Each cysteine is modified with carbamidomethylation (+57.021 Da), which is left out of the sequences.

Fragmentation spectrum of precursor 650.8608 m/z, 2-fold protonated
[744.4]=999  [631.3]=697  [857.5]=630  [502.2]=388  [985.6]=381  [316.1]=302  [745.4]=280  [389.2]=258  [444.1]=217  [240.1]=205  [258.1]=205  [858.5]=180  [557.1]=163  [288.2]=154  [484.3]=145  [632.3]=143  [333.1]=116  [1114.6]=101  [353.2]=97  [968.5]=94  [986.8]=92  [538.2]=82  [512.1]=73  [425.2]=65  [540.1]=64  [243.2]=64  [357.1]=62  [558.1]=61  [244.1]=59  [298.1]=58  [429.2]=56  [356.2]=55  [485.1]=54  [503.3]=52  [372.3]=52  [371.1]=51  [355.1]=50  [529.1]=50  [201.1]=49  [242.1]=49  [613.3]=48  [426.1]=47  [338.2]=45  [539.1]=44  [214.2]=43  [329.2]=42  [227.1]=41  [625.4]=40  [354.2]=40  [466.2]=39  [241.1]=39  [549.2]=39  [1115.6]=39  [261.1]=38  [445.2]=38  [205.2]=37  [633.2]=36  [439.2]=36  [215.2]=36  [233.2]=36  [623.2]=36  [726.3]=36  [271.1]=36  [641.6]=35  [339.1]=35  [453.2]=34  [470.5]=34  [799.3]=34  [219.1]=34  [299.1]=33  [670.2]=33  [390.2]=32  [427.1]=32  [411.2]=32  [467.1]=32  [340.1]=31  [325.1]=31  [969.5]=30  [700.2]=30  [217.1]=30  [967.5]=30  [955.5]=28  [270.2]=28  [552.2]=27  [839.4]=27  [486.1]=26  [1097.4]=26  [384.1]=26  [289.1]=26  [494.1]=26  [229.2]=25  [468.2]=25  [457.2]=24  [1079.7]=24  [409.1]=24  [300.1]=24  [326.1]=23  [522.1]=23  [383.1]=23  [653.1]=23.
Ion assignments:
  288.2 y2
  389.2 y3
  502.2 y4
  631.3 y5
  744.4 y6
  857.5 y7
  985.6 y8
  1114.6 y9
  316.1 b3
  444.1 b4
  557.1 b5
  670.2 b6
  799.3 b7
  270.2 y2-H2O
  271.1 y2-NH3
  613.3 y5-H2O
  839.4 y7-H2O
  967.5 y8-H2O
  968.5 y8-NH3
  298.1 b3-H2O
  540.1 b5-NH3
  484.3 y4-H2O or y8-H2O++
  390.2 y3 M+1
  445.2 b4 M+1
  503.3 y4 M+1
  558.1 b5 M+1
  632.3 y5 M+1
  745.4 y6 M+1
  858.5 y7 M+1
  969.5 y8-NH3 M+1
  1115.6 y9 M+1
Sequence: DAEQLLELTLR, confident, 99%
Modified residues: none
Precursor mass error: +2.8 ppm
Matched intensity: 64%
Backbone bonds with an ion: 8 of 10
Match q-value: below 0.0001
From protein: S-(2-succino)cysteine N-acetyltransferase (scmL, P54951)
Species: Bacillus subtilis
Neutral mass: 1299.707 Da

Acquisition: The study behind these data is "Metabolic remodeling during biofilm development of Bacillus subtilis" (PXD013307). Sampled organism(s): Bacillus subtilis subsp. subtilis NCIB 3610 = ATCC 6051 = DSM 10. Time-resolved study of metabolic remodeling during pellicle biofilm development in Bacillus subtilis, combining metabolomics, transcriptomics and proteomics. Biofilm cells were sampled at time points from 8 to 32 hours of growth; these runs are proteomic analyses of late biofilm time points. Experimental condition: strain: NCIB 3610; material: pellicle biofilm cells; time: 28 h. Enzyme: trypsin. Fragmentation = HCD. Expect fragment mass errors of up to 0.5 m/z.